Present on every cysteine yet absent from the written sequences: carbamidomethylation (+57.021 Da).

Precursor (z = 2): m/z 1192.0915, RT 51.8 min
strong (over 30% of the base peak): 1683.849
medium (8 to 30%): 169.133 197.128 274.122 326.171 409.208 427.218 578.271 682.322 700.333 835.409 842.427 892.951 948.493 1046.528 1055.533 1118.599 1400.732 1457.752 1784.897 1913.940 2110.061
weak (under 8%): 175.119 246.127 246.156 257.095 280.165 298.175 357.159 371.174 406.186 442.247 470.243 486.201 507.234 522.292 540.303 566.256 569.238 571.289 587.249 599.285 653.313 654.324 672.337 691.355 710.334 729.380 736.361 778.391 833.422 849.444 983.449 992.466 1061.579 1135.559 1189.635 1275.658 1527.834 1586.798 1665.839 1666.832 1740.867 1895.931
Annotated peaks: 175.119 (y1+ +R); 246.156 (y2+ +A); 406.186 (y3+ +C); 507.234 (y4+ +T); 578.271 (y5+ +A); 691.355 (y6+ +L); 778.391 (y7+ +S); 835.409 (y8+ +G); 948.493 (y9+ +I); 1061.579 (y10+ +L); 1118.599 (y11+ +G); 1189.635 (y12+ +A); 1400.732 (y14+ +PN); 1457.752 (y15+ +G); 729.380 (y15++); 1586.798 (y16+ +E); 1683.849 (y17+ +P); 842.427 (y17++); 1784.897 (y18+ +T); 892.951 (y18++); 1913.940 (y19+ +E); 2110.061 (y21+ +PV); 1055.533 (y21++); 274.122 (b2+ +IC); 371.174 (b3+ +P); 470.243 (b4+ +V); 599.285 (b5+ +E); 700.333 (b6+ +T); 983.449 (b9+ +PEG); 1665.839 (y17-H2O+); 1666.832 (y17-NH3+); 833.422 (y17-H2O++); 1895.931 (y19-H2O+); 1046.528 (y21-H2O++); 682.322 (b6-H2O+); 246.127 (a2+); 442.247 (a4+); 571.289 (a5+); 672.337 (a6+); 169.133 (internal-PV-CO); 197.128 (internal-PV); 326.171 (internal-PVE); 357.159 (internal-CPV); 427.218 (internal-PVET); 486.201 (internal-CPVE); 566.256 (internal-PEGPNA); 653.313 (internal-PVETPE)
What it could be:
* ICPVETPEGPNAGLIGSLATCAR (confidence 99%)
Monoisotopic mass: 2382.1672 Da
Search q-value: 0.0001
Protein: DNA-directed RNA polymerase subunit beta (rpoB, P77965)
Observed mass: 2382.168 Da
Residues the ladder does not order: I1-C2, P10-N11

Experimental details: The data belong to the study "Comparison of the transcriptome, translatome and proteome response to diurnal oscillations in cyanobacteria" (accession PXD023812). The sample was sourced from Synechocystis sp. PCC 6803 substr. GT-I. The sample: strain: PCC 6803 substrain GT-I; material: cells; medium: BG-11; setting: turbidostat photobioreactor, artificial day-night light regime, 7% CO2. Proteolysis: trypsin. Instrument used: Q Exactive HF. Fragmentation used: HCD.